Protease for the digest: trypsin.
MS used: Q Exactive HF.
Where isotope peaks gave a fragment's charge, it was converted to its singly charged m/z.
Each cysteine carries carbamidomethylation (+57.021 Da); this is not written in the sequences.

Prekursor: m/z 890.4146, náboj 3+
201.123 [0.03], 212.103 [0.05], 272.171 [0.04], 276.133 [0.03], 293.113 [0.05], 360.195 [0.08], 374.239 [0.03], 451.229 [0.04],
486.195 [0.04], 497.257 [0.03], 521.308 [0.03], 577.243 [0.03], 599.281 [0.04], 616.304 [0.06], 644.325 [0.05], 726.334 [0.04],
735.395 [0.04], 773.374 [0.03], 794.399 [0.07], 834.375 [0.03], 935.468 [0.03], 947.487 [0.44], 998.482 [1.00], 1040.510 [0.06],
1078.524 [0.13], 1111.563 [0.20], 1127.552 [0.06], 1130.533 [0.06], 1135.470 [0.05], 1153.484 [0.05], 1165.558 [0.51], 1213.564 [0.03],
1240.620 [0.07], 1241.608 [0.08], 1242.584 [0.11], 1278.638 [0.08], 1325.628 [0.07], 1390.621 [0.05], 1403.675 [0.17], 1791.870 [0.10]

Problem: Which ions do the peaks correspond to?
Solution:
360.195: y(3)
497.257: y(4)
644.325: y(5)
773.374: y(6)
998.482: y(8)
1111.563: y(9)
1240.620: y(10)
1403.675: y(11)
794.399: y(13)++
1791.870: y(15)
1153.484: b(11)
1135.470: b(11)-H2O
276.133: int. GFA
293.113: int. YE

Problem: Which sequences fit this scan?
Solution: TGEDM(ox)NTIGFAIYELPQEFHGQR, probability 99%

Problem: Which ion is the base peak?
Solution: Identity of m/z 998.482: y(8) - the last 8 residues (PQEFHGQR), charge 1+.